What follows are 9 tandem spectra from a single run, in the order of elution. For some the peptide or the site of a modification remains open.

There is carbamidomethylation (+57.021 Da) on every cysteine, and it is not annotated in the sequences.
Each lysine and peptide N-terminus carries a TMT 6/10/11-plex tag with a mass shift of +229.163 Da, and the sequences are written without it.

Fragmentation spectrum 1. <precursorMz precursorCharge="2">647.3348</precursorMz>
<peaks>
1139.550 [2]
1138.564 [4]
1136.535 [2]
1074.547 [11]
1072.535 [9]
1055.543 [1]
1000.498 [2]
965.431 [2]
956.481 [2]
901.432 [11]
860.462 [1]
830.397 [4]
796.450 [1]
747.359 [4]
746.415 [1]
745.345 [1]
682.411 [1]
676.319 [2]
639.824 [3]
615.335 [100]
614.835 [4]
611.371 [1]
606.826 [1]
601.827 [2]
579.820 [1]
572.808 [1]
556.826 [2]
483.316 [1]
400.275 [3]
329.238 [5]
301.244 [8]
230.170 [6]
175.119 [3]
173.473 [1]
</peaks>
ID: VAM[Oxidation]AGANCVR
Reliability: good, 90%
Alternative assignments: none found
Theoretical neutral mass: 1292.6532 Da; Bonds covered: 7 of 9
Peak identities:
<peaks>
1139.550 [2] [unknown]
1138.564 [4] [unknown]
1136.535 [2] [unknown]
1074.547 [11] [unknown]
1072.535 [9] [unknown]
1055.543 [1] [unknown]
1000.498 [2] [unknown]
965.431 [2] [y9]
956.481 [2] [b8-CH4SO]
901.432 [11] [y9-CH4SO]
860.462 [1] [b7]
830.397 [4] [y8-CH4SO]
796.450 [1] [b7-CH4SO]
747.359 [4] [y7]
746.415 [1] [b6]
745.345 [1] [unknown]
682.411 [1] [b6-CH4SO]
676.319 [2] [y6]
639.824 [3] [unknown]
615.335 [100] [p-CH4SO 2+]
614.835 [4] [unknown]
611.371 [1] [b5-CH4SO]
606.826 [1] [unknown]
601.827 [2] [unknown]
579.820 [1] [unknown]
572.808 [1] [unknown]
556.826 [2] [unknown]
483.316 [1] [b3-CH4SO]
400.275 [3] [b2]
329.238 [5] [b1]
301.244 [8] [a1]
230.170 [6] [tag ion]
175.119 [3] [y1]
173.473 [1] [unknown]
</peaks>

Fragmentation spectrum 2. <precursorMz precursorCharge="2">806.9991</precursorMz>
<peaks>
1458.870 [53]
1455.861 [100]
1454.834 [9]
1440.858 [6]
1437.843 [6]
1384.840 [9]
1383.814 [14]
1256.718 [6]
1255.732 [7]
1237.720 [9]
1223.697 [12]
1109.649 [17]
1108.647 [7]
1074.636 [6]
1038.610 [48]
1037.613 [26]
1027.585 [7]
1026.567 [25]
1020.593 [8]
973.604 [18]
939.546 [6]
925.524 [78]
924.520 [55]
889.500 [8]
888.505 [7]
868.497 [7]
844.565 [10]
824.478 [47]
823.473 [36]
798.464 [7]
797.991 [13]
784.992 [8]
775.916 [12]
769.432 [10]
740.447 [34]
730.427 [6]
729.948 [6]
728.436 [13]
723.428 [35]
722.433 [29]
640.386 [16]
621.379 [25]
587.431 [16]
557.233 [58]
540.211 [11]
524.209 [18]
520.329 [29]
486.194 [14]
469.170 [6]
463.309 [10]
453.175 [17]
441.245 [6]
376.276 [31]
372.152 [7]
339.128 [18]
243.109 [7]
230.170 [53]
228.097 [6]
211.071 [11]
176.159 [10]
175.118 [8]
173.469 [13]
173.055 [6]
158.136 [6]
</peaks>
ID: KSAVETYK
Reliability: good, 90%
Alternative assignments: none found
Theoretical neutral mass: 1611.9804 Da; Bonds covered: 6 of 7
Peak identities:
<peaks>
1458.870 [53] [unknown]
1455.861 [100] [unknown]
1454.834 [9] [unknown]
1440.858 [6] [unknown]
1437.843 [6] [unknown]
1384.840 [9] [unknown]
1383.814 [14] [unknown]
1256.718 [6] [unknown]
1255.732 [7] [unknown]
1237.720 [9] [b7]
1223.697 [12] [unknown]
1109.649 [17] [unknown]
1108.647 [7] [unknown]
1074.636 [6] [unknown]
1038.610 [48] [unknown]
1037.613 [26] [unknown]
1027.585 [7] [unknown]
1026.567 [25] [y7]
1020.593 [8] [unknown]
973.604 [18] [b5]
939.546 [6] [y6]
925.524 [78] [unknown]
924.520 [55] [unknown]
889.500 [8] [unknown]
888.505 [7] [unknown]
868.497 [7] [y5]
844.565 [10] [b4]
824.478 [47] [unknown]
823.473 [36] [unknown]
798.464 [7] [unknown]
797.991 [13] [p-H2O 2+]
784.992 [8] [unknown]
775.916 [12] [unknown]
769.432 [10] [y4]
740.447 [34] [unknown]
730.427 [6] [unknown]
729.948 [6] [unknown]
728.436 [13] [unknown]
723.428 [35] [unknown]
722.433 [29] [unknown]
640.386 [16] [y3]
621.379 [25] [unknown]
587.431 [16] [b1]
557.233 [58] [unknown]
540.211 [11] [unknown]
524.209 [18] [unknown]
520.329 [29] [unknown]
486.194 [14] [unknown]
469.170 [6] [unknown]
463.309 [10] [unknown]
453.175 [17] [unknown]
441.245 [6] [unknown]
376.276 [31] [y1]
372.152 [7] [unknown]
339.128 [18] [unknown]
243.109 [7] [unknown]
230.170 [53] [tag ion]
228.097 [6] [unknown]
211.071 [11] [unknown]
176.159 [10] [unknown]
175.118 [8] [unknown]
173.469 [13] [unknown]
173.055 [6] [unknown]
158.136 [6] [unknown]
</peaks>

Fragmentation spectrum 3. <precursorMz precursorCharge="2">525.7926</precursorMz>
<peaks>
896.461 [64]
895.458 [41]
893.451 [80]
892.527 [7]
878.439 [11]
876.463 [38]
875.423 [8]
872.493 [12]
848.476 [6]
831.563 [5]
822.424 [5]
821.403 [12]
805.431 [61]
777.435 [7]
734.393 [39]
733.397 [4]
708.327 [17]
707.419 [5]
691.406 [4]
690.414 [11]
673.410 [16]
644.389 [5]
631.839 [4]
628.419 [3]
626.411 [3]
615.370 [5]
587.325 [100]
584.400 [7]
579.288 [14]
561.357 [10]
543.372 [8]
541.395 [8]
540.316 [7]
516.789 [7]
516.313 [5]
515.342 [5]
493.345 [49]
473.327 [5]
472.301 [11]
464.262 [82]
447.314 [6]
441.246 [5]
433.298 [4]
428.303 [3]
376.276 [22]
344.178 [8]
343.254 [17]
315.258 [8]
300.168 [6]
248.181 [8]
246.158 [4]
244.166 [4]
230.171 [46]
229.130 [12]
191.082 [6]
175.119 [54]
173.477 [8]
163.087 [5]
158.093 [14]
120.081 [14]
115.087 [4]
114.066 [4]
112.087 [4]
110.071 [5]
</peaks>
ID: LEDFAAR
Reliability: firm, 99%
Alternative assignments: none found
Theoretical neutral mass: 1049.5708 Da; Bonds covered: 6 of 6
Peak identities:
<peaks>
896.461 [64] [unknown]
895.458 [41] [unknown]
893.451 [80] [unknown]
892.527 [7] [unknown]
878.439 [11] [unknown]
876.463 [38] [b6]
875.423 [8] [unknown]
872.493 [12] [unknown]
848.476 [6] [a6]
831.563 [5] [unknown]
822.424 [5] [unknown]
821.403 [12] [unknown]
805.431 [61] [b5]
777.435 [7] [a5]
734.393 [39] [b4]
733.397 [4] [unknown]
708.327 [17] [y6]
707.419 [5] [unknown]
691.406 [4] [unknown]
690.414 [11] [unknown]
673.410 [16] [unknown]
644.389 [5] [unknown]
631.839 [4] [unknown]
628.419 [3] [unknown]
626.411 [3] [unknown]
615.370 [5] [unknown]
587.325 [100] [b3]
584.400 [7] [unknown]
579.288 [14] [y5]
561.357 [10] [unknown]
543.372 [8] [unknown]
541.395 [8] [unknown]
540.316 [7] [unknown]
516.789 [7] [p-H2O 2+]
516.313 [5] [unknown]
515.342 [5] [unknown]
493.345 [49] [unknown]
473.327 [5] [unknown]
472.301 [11] [b2]
464.262 [82] [y4]
447.314 [6] [unknown]
441.246 [5] [unknown]
433.298 [4] [unknown]
428.303 [3] [unknown]
376.276 [22] [unknown]
344.178 [8] [unknown]
343.254 [17] [b1]
315.258 [8] [a1]
300.168 [6] [y3-NH3]
248.181 [8] [unknown]
246.158 [4] [y2]
244.166 [4] [unknown]
230.171 [46] [tag ion]
229.130 [12] [y2-NH3]
191.082 [6] [unknown]
175.119 [54] [y1]
173.477 [8] [unknown]
163.087 [5] [unknown]
158.093 [14] [y1-NH3]
120.081 [14] [Imm-F]
115.087 [4] [unknown]
114.066 [4] [unknown]
112.087 [4] [Imm-R-NH3]
110.071 [5] [unknown]
</peaks>

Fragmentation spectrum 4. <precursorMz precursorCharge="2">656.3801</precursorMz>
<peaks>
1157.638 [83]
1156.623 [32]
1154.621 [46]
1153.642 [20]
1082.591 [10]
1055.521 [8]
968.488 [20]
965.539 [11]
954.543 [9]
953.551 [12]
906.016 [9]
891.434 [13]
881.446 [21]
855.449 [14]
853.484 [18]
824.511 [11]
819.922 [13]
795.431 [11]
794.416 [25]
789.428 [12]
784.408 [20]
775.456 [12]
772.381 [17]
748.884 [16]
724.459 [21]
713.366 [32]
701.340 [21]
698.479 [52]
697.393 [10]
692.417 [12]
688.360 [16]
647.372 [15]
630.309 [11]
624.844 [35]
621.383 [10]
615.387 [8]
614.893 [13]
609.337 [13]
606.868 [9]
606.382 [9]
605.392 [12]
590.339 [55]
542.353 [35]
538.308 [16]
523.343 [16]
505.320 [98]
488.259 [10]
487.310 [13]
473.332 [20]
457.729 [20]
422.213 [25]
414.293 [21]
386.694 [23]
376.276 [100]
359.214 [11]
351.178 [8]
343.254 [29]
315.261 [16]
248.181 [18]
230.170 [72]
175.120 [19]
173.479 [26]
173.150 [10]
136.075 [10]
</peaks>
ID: EESLTFK
Reliability: good, 90%
Alternative assignments: none found
Theoretical neutral mass: 1310.7488 Da; Bonds covered: 5 of 6
Peak identities:
<peaks>
1157.638 [83] [unknown]
1156.623 [32] [unknown]
1154.621 [46] [unknown]
1153.642 [20] [unknown]
1082.591 [10] [unknown]
1055.521 [8] [unknown]
968.488 [20] [unknown]
965.539 [11] [unknown]
954.543 [9] [unknown]
953.551 [12] [y6]
906.016 [9] [unknown]
891.434 [13] [unknown]
881.446 [21] [unknown]
855.449 [14] [unknown]
853.484 [18] [unknown]
824.511 [11] [y5]
819.922 [13] [unknown]
795.431 [11] [unknown]
794.416 [25] [unknown]
789.428 [12] [b5]
784.408 [20] [unknown]
775.456 [12] [unknown]
772.381 [17] [unknown]
748.884 [16] [unknown]
724.459 [21] [unknown]
713.366 [32] [unknown]
701.340 [21] [unknown]
698.479 [52] [unknown]
697.393 [10] [unknown]
692.417 [12] [unknown]
688.360 [16] [b4]
647.372 [15] [p-H2O 2+]
630.309 [11] [unknown]
624.844 [35] [unknown]
621.383 [10] [unknown]
615.387 [8] [unknown]
614.893 [13] [unknown]
609.337 [13] [unknown]
606.868 [9] [unknown]
606.382 [9] [y3-H2O]
605.392 [12] [unknown]
590.339 [55] [unknown]
542.353 [35] [unknown]
538.308 [16] [unknown]
523.343 [16] [y2]
505.320 [98] [unknown]
488.259 [10] [b2]
487.310 [13] [unknown]
473.332 [20] [unknown]
457.729 [20] [unknown]
422.213 [25] [unknown]
414.293 [21] [unknown]
386.694 [23] [unknown]
376.276 [100] [y1]
359.214 [11] [b1]
351.178 [8] [unknown]
343.254 [29] [unknown]
315.261 [16] [unknown]
248.181 [18] [unknown]
230.170 [72] [tag ion]
175.120 [19] [unknown]
173.479 [26] [unknown]
173.150 [10] [unknown]
136.075 [10] [unknown]
</peaks>

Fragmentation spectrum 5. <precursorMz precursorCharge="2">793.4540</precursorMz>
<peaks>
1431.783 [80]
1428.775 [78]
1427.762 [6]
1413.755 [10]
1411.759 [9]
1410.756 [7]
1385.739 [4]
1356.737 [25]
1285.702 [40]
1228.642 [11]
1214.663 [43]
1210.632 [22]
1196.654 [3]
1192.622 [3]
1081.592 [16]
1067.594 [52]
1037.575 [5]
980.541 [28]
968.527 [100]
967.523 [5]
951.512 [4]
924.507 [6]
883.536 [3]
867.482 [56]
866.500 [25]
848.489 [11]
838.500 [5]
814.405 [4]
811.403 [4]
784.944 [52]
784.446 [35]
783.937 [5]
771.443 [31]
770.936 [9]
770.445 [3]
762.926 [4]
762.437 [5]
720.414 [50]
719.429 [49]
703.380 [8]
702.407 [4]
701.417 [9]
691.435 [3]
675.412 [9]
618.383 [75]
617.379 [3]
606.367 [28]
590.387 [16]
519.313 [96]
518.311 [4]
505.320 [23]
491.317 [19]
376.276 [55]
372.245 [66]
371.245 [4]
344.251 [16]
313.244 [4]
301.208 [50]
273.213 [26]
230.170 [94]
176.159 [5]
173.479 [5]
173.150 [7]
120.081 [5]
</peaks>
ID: AAFVTFNTEK
Reliability: firm, 99%
Alternative assignments: none found
Theoretical neutral mass: 1584.8917 Da; Bonds covered: 9 of 9
Peak identities:
<peaks>
1431.783 [80] [unknown]
1428.775 [78] [unknown]
1427.762 [6] [unknown]
1413.755 [10] [unknown]
1411.759 [9] [unknown]
1410.756 [7] [unknown]
1385.739 [4] [unknown]
1356.737 [25] [unknown]
1285.702 [40] [y9]
1228.642 [11] [unknown]
1214.663 [43] [y8]
1210.632 [22] [b9]
1196.654 [3] [y8-H2O]
1192.622 [3] [b9-H2O]
1081.592 [16] [b8]
1067.594 [52] [y7]
1037.575 [5] [unknown]
980.541 [28] [b7]
968.527 [100] [y6]
967.523 [5] [unknown]
951.512 [4] [unknown]
924.507 [6] [unknown]
883.536 [3] [unknown]
867.482 [56] [y5]
866.500 [25] [b6]
848.489 [11] [b6-H2O]
838.500 [5] [a6]
814.405 [4] [unknown]
811.403 [4] [unknown]
784.944 [52] [p-NH3 2+]
784.446 [35] [p-H2O 2+]
783.937 [5] [unknown]
771.443 [31] [unknown]
770.936 [9] [unknown]
770.445 [3] [unknown]
762.926 [4] [unknown]
762.437 [5] [unknown]
720.414 [50] [y4]
719.429 [49] [b5]
703.380 [8] [y4-NH3]
702.407 [4] [unknown]
701.417 [9] [b5-H2O]
691.435 [3] [a5]
675.412 [9] [unknown]
618.383 [75] [b4]
617.379 [3] [unknown]
606.367 [28] [y3]
590.387 [16] [a4]
519.313 [96] [b3]
518.311 [4] [unknown]
505.320 [23] [y2]
491.317 [19] [a3]
376.276 [55] [y1]
372.245 [66] [b2]
371.245 [4] [unknown]
344.251 [16] [a2]
313.244 [4] [unknown]
301.208 [50] [b1]
273.213 [26] [a1]
230.170 [94] [tag ion]
176.159 [5] [unknown]
173.479 [5] [unknown]
173.150 [7] [unknown]
120.081 [5] [Imm-F]
</peaks>

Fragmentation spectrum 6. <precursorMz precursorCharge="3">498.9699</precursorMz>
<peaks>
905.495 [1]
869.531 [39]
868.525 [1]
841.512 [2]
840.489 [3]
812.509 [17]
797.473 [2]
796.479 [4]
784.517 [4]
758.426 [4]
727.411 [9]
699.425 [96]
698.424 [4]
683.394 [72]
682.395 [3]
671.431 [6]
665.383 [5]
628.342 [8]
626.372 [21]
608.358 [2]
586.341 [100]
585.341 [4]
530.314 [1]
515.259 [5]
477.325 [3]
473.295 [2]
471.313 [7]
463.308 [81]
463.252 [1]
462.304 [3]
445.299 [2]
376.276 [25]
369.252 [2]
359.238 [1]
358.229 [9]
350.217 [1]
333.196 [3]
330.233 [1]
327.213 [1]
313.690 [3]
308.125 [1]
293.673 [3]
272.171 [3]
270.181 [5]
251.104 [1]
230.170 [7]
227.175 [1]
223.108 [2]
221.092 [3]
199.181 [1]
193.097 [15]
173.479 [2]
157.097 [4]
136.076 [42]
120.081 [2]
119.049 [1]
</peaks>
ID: QLDLLGYSK
Reliability: firm, 99%
Alternative assignments: none found
Theoretical neutral mass: 1493.8859 Da; Bonds covered: 8 of 8
Peak identities:
<peaks>
905.495 [1] [unknown]
869.531 [39] [b6]
868.525 [1] [unknown]
841.512 [2] [unknown]
840.489 [3] [unknown]
812.509 [17] [b5]
797.473 [2] [unknown]
796.479 [4] [y5]
784.517 [4] [a5]
758.426 [4] [unknown]
727.411 [9] [unknown]
699.425 [96] [b4]
698.424 [4] [unknown]
683.394 [72] [y4]
682.395 [3] [b4-NH3]
671.431 [6] [a4]
665.383 [5] [y4-H2O]
628.342 [8] [unknown]
626.372 [21] [y3]
608.358 [2] [y3-H2O]
586.341 [100] [b3]
585.341 [4] [unknown]
530.314 [1] [unknown]
515.259 [5] [unknown]
477.325 [3] [unknown]
473.295 [2] [unknown]
471.313 [7] [b2]
463.308 [81] [y2]
463.252 [1] [unknown]
462.304 [3] [unknown]
445.299 [2] [y2-H2O]
376.276 [25] [y1]
369.252 [2] [unknown]
359.238 [1] [unknown]
358.229 [9] [b1]
350.217 [1] [unknown]
333.196 [3] [y4-H2O 2+]
330.233 [1] [a1]
327.213 [1] [unknown]
313.690 [3] [y3 2+]
308.125 [1] [GYS internal]
293.673 [3] [unknown]
272.171 [3] [unknown]
270.181 [5] [unknown]
251.104 [1] [YS internal]
230.170 [7] [tag ion]
227.175 [1] [LL internal]
223.108 [2] [YS-CO internal]
221.092 [3] [GY internal]
199.181 [1] [LL-CO internal]
193.097 [15] [GY-CO internal]
173.479 [2] [unknown]
157.097 [4] [unknown]
136.076 [42] [Imm-Y]
120.081 [2] [unknown]
119.049 [1] [unknown]
</peaks>

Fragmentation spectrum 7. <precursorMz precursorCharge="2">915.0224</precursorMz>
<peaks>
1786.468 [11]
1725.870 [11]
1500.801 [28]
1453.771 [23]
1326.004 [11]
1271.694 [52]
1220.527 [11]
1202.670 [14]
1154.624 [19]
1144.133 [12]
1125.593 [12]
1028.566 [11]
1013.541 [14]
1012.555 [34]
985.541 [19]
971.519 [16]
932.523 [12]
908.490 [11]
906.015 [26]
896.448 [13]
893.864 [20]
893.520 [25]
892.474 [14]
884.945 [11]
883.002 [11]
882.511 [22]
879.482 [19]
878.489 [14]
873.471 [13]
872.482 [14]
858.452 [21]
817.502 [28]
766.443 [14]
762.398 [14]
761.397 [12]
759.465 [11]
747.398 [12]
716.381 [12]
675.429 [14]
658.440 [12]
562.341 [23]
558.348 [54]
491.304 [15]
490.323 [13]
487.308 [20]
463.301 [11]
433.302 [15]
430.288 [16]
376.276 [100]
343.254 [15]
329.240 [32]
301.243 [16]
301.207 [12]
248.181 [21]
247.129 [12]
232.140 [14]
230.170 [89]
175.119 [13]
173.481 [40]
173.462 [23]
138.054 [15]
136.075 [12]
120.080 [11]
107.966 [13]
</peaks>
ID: VTGAPELDAALADK
Reliability: firm, 99%
Alternative assignments: none found
Theoretical neutral mass: 1828.0348 Da; Bonds covered: 10 of 13
Peak identities:
<peaks>
1786.468 [11] [unknown]
1725.870 [11] [unknown]
1500.801 [28] [y13]
1453.771 [23] [b13]
1326.004 [11] [unknown]
1271.694 [52] [y10]
1220.527 [11] [unknown]
1202.670 [14] [unknown]
1154.624 [19] [b10]
1144.133 [12] [unknown]
1125.593 [12] [unknown]
1028.566 [11] [y8-NH3]
1013.541 [14] [unknown]
1012.555 [34] [b8]
985.541 [19] [unknown]
971.519 [16] [unknown]
932.523 [12] [y7]
908.490 [11] [unknown]
906.015 [26] [p-H2O 2+]
896.448 [13] [unknown]
893.864 [20] [unknown]
893.520 [25] [unknown]
892.474 [14] [unknown]
884.945 [11] [unknown]
883.002 [11] [unknown]
882.511 [22] [unknown]
879.482 [19] [unknown]
878.489 [14] [unknown]
873.471 [13] [unknown]
872.482 [14] [unknown]
858.452 [21] [unknown]
817.502 [28] [y6]
766.443 [14] [b6-H2O]
762.398 [14] [unknown]
761.397 [12] [unknown]
759.465 [11] [unknown]
747.398 [12] [unknown]
716.381 [12] [unknown]
675.429 [14] [y4]
658.440 [12] [unknown]
562.341 [23] [y3]
558.348 [54] [b4]
491.304 [15] [y2]
490.323 [13] [unknown]
487.308 [20] [b3]
463.301 [11] [unknown]
433.302 [15] [unknown]
430.288 [16] [b2]
376.276 [100] [y1]
343.254 [15] [unknown]
329.240 [32] [b1]
301.243 [16] [a1]
301.207 [12] [unknown]
248.181 [21] [unknown]
247.129 [12] [unknown]
232.140 [14] [unknown]
230.170 [89] [tag ion]
175.119 [13] [unknown]
173.481 [40] [unknown]
173.462 [23] [unknown]
138.054 [15] [unknown]
136.075 [12] [unknown]
120.080 [11] [unknown]
107.966 [13] [unknown]
</peaks>

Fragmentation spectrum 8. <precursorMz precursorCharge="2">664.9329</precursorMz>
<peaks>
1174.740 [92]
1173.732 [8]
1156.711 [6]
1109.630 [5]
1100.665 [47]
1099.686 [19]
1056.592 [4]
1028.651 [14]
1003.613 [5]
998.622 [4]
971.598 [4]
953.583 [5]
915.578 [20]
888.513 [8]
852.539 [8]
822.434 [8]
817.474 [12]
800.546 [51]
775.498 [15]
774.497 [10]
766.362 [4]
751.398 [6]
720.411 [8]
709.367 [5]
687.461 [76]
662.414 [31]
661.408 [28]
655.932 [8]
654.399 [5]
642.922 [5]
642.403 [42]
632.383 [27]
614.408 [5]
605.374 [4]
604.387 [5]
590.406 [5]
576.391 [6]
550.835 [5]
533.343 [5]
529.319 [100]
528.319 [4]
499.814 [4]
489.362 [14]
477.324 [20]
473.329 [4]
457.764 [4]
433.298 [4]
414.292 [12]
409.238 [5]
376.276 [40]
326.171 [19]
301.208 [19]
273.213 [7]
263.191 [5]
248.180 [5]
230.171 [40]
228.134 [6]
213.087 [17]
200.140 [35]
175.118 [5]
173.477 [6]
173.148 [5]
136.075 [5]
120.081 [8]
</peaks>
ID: ALDLPLTK
Reliability: tentative, 50%
Alternative assignments: ALDLPITK - tentative, 50%
Leucine and isoleucine cannot be told apart here.
Peak identities, assuming the first:
<peaks>
1174.740 [92] [unknown]
1173.732 [8] [unknown]
1156.711 [6] [unknown]
1109.630 [5] [unknown]
1100.665 [47] [unknown]
1099.686 [19] [unknown]
1056.592 [4] [unknown]
1028.651 [14] [y7]
1003.613 [5] [unknown]
998.622 [4] [unknown]
971.598 [4] [unknown]
953.583 [5] [b7]
915.578 [20] [y6]
888.513 [8] [unknown]
852.539 [8] [b6]
822.434 [8] [unknown]
817.474 [12] [unknown]
800.546 [51] [y5]
775.498 [15] [unknown]
774.497 [10] [unknown]
766.362 [4] [unknown]
751.398 [6] [unknown]
720.411 [8] [unknown]
709.367 [5] [unknown]
687.461 [76] [y4]
662.414 [31] [unknown]
661.408 [28] [unknown]
655.932 [8] [p-H2O 2+]
654.399 [5] [unknown]
642.922 [5] [unknown]
642.403 [42] [b4]
632.383 [27] [unknown]
614.408 [5] [a4]
605.374 [4] [unknown]
604.387 [5] [unknown]
590.406 [5] [y3]
576.391 [6] [unknown]
550.835 [5] [unknown]
533.343 [5] [unknown]
529.319 [100] [b3]
528.319 [4] [unknown]
499.814 [4] [unknown]
489.362 [14] [unknown]
477.324 [20] [y2]
473.329 [4] [unknown]
457.764 [4] [unknown]
433.298 [4] [unknown]
414.292 [12] [b2]
409.238 [5] [unknown]
376.276 [40] [y1]
326.171 [19] [DLP internal]
301.208 [19] [b1]
273.213 [7] [a1]
263.191 [5] [unknown]
248.180 [5] [unknown]
230.171 [40] [tag ion]
228.134 [6] [unknown]
213.087 [17] [unknown]
200.140 [35] [unknown]
175.118 [5] [unknown]
173.477 [6] [unknown]
173.148 [5] [unknown]
136.075 [5] [unknown]
120.081 [8] [unknown]
</peaks>

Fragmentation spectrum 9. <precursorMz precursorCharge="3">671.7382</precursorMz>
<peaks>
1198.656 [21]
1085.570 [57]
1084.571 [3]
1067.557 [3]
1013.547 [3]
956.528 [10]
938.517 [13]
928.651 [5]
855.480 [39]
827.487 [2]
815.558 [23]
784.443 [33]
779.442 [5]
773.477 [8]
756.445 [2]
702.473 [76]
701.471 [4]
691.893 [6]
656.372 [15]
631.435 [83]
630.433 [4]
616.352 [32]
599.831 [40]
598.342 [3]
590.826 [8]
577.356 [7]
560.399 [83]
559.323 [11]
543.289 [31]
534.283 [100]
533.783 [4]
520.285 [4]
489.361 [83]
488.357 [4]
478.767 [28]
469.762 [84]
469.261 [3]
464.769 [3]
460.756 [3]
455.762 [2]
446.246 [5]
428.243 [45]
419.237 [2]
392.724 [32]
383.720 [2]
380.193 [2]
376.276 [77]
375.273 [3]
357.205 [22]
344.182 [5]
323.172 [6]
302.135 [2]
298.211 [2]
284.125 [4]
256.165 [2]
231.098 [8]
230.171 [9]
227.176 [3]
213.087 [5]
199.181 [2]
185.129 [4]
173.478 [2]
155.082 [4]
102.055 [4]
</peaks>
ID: SELGPAATELLAAALK
Reliability: firm, 99%
Alternative assignments: none found
Theoretical neutral mass: 2012.1923 Da; Bonds covered: 12 of 15
Peak identities:
<peaks>
1198.656 [21] [b10]
1085.570 [57] [b9]
1084.571 [3] [unknown]
1067.557 [3] [b9-H2O]
1013.547 [3] [unknown]
956.528 [10] [b8]
938.517 [13] [b8-H2O]
928.651 [5] [unknown]
855.480 [39] [b7]
827.487 [2] [a7]
815.558 [23] [y6]
784.443 [33] [b6]
779.442 [5] [unknown]
773.477 [8] [unknown]
756.445 [2] [a6]
702.473 [76] [y5]
701.471 [4] [unknown]
691.893 [6] [unknown]
656.372 [15] [unknown]
631.435 [83] [y4]
630.433 [4] [unknown]
616.352 [32] [b4]
599.831 [40] [unknown]
598.342 [3] [b4-H2O]
590.826 [8] [unknown]
577.356 [7] [unknown]
560.399 [83] [y3]
559.323 [11] [unknown]
543.289 [31] [unknown]
534.283 [100] [unknown]
533.783 [4] [unknown]
520.285 [4] [unknown]
489.361 [83] [y2]
488.357 [4] [unknown]
478.767 [28] [unknown]
469.762 [84] [unknown]
469.261 [3] [unknown]
464.769 [3] [unknown]
460.756 [3] [unknown]
455.762 [2] [unknown]
446.246 [5] [b2]
428.243 [45] [unknown]
419.237 [2] [unknown]
392.724 [32] [unknown]
383.720 [2] [unknown]
380.193 [2] [unknown]
376.276 [77] [y1]
375.273 [3] [unknown]
357.205 [22] [unknown]
344.182 [5] [TEL internal]
323.172 [6] [unknown]
302.135 [2] [ATE internal]
298.211 [2] [LLA internal]
284.125 [4] [ATE-H2O internal]
256.165 [2] [LAA internal]
231.098 [8] [TE internal]
230.171 [9] [tag ion]
227.176 [3] [LL internal]
213.087 [5] [TE-H2O internal]
199.181 [2] [LL-CO internal]
185.129 [4] [LA internal]
173.478 [2] [unknown]
155.082 [4] [GP internal]
102.055 [4] [Imm-E]
</peaks>

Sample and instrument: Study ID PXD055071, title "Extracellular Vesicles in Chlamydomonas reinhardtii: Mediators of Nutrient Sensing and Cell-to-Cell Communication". The sample analysed here came from Chlamydomonas reinhardtii. Sample conditions: material: extracellular vesicles from culture medium. Digestion of the proteins employed trypsin. Instrument = Orbitrap Fusion; fragmentation = HCD.